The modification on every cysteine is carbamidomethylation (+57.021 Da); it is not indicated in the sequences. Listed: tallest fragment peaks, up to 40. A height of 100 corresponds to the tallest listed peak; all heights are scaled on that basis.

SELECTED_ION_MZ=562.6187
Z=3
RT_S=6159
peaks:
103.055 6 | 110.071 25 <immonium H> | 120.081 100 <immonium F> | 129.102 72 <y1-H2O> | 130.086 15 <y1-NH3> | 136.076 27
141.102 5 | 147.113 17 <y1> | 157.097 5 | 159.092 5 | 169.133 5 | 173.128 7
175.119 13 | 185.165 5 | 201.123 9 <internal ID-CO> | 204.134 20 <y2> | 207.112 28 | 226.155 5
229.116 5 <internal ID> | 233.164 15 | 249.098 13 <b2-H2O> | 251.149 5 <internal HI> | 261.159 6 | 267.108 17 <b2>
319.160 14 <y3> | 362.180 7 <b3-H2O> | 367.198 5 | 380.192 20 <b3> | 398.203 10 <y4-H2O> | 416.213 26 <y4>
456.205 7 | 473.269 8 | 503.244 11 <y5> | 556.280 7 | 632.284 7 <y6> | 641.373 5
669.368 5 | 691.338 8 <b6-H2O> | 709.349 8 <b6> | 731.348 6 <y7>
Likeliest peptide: EHIIDTFVVESPN(+0.98)GK
Probability: 0.99
Mods: deamidation on N13
Theoretical neutral mass: 1684.8308 Da
Intensity explained: 71%
Source protein: Glycylpeptide N-tetradecanoyltransferase 2 (NMT2, O60551)
Measured neutral mass: 1684.834 Da
Residues whose order the peaks leave open: E1-H2, I4-T6, F7-V8

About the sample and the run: Sample organism: Homo sapiens. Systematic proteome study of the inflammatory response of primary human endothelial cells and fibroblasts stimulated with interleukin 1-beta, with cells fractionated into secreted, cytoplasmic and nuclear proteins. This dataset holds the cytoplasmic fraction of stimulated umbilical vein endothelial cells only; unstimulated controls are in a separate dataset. The sample: strain: HUVEC (primary human umbilical vein endothelial cells); material: endothelial cells; treatment: interleukin 1-beta; extract: cytoplasmic fraction; method: Q Exactive, data-dependent acquisition, label-free. The proteins had been digested by trypsin. Ion dissociation was performed by HCD.